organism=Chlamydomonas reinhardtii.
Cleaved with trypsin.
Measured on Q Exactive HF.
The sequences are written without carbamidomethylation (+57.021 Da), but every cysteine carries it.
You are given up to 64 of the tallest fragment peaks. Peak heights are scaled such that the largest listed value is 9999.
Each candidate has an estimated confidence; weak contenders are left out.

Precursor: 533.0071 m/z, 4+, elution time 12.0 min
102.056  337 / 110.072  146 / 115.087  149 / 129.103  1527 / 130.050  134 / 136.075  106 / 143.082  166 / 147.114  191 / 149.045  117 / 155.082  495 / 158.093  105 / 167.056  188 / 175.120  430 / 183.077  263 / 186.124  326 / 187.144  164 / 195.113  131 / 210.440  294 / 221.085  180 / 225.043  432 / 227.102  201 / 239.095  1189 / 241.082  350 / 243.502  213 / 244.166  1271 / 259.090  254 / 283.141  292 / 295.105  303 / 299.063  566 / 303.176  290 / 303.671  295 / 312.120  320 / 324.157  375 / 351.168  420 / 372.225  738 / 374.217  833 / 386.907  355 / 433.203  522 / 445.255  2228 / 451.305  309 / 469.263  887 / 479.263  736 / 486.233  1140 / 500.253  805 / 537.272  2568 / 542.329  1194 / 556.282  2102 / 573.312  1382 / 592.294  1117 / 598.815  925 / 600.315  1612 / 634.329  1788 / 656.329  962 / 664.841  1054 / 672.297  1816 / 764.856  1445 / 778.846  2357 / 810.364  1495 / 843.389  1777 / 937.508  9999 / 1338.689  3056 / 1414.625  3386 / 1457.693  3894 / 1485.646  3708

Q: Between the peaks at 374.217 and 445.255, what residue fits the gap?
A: For a gap of 71.038, the match is alanine (A), with residue mass 71.037.

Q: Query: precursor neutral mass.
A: Taking the proton mass 1.00728 off the m/z and then multiplying by 4 gives 2127.999 Da.

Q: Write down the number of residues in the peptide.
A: The peptide has 22 residues.

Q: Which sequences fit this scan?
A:
1) KGGGADADEEAARGEAAQAAQR (0.99)

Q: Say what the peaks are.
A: immonium E (102.056); internal-AA-CO (115.087); internal-AA (143.082); y1-NH3 (158.093); y1 (175.120); b2 (186.124); b4-NH3 (283.141); y2 (303.176); y3 (374.217); y4 (445.255); b6 (486.233); y5-NH3 (556.282); y5 (573.312); y12²⁺ (600.315); y13-NH3²⁺ (656.329); y13²⁺ (664.841); b8 (672.297); b17²⁺ (778.846); b15 (1414.625); y14 (1457.693); b16 (1485.646)

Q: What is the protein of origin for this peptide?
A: RRM domain-containing protein (CHLRE_02g104650v5, A0A2K3E2H4), residues 269 to 290.

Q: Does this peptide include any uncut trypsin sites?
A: Total missed: 2 (after K1 and R13).

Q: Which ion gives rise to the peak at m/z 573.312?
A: The m/z 573.312 peak is y5, meaning the last 5 residues (QAAQR), charge 1+.

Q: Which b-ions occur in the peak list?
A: b2, b6, b8, b15, b16 and b17.